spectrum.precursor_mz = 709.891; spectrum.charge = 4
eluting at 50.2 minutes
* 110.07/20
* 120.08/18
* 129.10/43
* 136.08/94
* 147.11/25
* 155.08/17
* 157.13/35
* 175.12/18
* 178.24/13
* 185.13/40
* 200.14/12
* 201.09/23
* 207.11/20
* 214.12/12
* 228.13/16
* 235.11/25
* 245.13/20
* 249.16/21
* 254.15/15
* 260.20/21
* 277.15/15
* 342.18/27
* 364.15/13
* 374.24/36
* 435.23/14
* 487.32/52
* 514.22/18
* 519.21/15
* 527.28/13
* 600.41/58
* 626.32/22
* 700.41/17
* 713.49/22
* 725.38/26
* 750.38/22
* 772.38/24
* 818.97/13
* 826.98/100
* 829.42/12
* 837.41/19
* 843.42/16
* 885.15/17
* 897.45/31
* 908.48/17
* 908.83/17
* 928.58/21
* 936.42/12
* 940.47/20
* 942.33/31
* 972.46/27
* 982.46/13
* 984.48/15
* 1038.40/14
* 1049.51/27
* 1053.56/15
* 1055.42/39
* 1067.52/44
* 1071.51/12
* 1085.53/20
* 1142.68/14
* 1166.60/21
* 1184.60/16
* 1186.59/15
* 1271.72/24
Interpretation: IAGVEHE[Methyl]FSTVPGVKEDVTNIILNLK
Reliability: 45%
Not ruled out: IAGVE[Methyl]HEFSTVPGVKEDVTNIILNLK (prob. 45%); anything else (prob. 10%)
These differ only in where the modification sits.
Protein match: DNA-directed RNA polymerase subunit alpha (rpoA, A0A0H5B2R0); Location: 59-84
Interpreted peaks, taking the likeliest candidate:
110.07  imm(H)
120.08  imm(F)
129.10  y1-H2O
147.11  y1
155.08  int(PG)
157.13  a2
185.13  b2
200.14  int(NI-CO)
207.11  int(FS-CO)
228.13  int(NI)
235.11  int(FS)
254.15  int(VPG)
260.20  y2
374.24  y3
487.32  y4
600.41  y5
626.32  int(PGVKED)
700.41  y12²⁺
713.49  y6
750.38  b7
826.98  y15²⁺
897.45  b8
928.58  y8
984.48  b9
1067.52  b10-H2O
1085.53  b10
1142.68  y10
1184.60  b11
1271.72  y11

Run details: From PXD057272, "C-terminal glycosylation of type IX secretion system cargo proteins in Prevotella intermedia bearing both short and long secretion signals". This sample is of Prevotella intermedia ATCC 25611 = DSM 20706 origin. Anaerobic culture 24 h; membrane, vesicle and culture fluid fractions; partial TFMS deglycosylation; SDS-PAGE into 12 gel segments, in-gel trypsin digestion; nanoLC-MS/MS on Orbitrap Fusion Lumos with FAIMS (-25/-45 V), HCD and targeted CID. Recorded for this sample: strain: ATCC 25611; medium: brain-heart infusion and tryptic soy broth with hemin, vitamin K and cysteine; time: 24 h growth. Protein digestion was performed with trypsin. MS instrument: Orbitrap Fusion Lumos.